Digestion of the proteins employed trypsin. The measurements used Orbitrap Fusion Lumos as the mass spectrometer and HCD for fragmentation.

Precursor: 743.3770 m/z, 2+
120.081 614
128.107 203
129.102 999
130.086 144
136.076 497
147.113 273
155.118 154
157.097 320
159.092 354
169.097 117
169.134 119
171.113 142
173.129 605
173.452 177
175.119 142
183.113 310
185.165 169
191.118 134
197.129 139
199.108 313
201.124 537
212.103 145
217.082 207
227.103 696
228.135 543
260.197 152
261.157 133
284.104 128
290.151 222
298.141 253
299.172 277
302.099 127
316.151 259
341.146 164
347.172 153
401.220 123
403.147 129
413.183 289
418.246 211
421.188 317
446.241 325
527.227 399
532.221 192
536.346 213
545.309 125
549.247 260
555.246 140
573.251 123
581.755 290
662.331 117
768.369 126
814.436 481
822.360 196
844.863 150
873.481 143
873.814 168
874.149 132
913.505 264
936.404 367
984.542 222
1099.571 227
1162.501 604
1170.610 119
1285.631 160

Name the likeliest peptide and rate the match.
VTDADAVYDYLIK
Confidence: very strong

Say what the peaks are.
y1-H2O (129.102); a2 (173.129); b2 (201.124); imm Y (136.076); y6 (814.436); b2-H2O (183.113); y1 (147.113); y7 (913.505); b3 (316.151); b3-H2O (298.141); y9 (1099.571); y8 (984.542); y4 (536.346); y11 (1285.631); y2 (260.197); y1-NH3 (130.086); b6-H2O (555.246); internal TDAD (403.147); internal DAD (302.099); b6 (573.251); y10 (1170.610)

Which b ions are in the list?
b2, b3 and b6.

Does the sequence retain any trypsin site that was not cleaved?
There are none.